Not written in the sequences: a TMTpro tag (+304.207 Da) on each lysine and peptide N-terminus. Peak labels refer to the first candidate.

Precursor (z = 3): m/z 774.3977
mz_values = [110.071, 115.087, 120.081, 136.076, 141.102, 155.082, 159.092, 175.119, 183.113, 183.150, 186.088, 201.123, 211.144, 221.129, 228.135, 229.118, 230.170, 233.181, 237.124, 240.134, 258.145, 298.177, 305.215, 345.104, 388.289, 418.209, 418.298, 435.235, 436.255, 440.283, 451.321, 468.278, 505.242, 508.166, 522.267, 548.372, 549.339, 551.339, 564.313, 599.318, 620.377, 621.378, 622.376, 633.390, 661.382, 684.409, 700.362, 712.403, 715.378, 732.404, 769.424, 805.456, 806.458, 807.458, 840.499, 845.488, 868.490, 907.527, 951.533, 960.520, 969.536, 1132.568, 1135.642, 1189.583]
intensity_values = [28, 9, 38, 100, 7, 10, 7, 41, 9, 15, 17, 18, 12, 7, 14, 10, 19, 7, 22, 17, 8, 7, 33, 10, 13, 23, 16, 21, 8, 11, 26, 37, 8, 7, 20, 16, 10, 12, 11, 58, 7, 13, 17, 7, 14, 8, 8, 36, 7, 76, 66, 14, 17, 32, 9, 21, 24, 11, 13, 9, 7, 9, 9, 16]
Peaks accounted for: {"175.119": "y1", "435.235": "y3", "522.267": "y4", "732.404": "y6", "845.488": "y7", "960.520": "y8", "1132.568": "y10", "1189.583": "y11", "468.278": "b1", "599.318": "b2", "712.403": "b3", "769.424": "b4", "868.490": "b5", "969.536": "b6", "418.209": "y3-NH3", "505.242": "y4-NH3", "715.378": "y6-NH3", "951.533": "b6-H2O", "440.283": "a1", "684.409": "a3", "840.499": "a5", "183.113": "int VT-H2O", "183.150": "int IP-CO", "201.123": "int VT", "211.144": "int IP", "229.118": "int DI", "240.134": "int GVT-H2O", "258.145": "int GVT", "298.177": "int PLS", "345.104": "int GGDD", "136.076": "imm(Y)", "305.215": "intact tag"}
ID: YMIGVTYGGDDIPLSPYR
Certainty: almost certain, 99%
Could also be: nothing close
Theoretical neutral mass: 2320.1734 Da; From protein: Filamin-B (FLNB, O75369); Taxon: Homo sapiens; Measured neutral mass: 2320.171 Da

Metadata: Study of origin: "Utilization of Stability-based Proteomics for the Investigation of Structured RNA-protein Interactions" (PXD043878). This one is from Homo sapiens. The digestion used trypsin. Fragmentation by HCD; spectra measured on Orbitrap Exploris 480.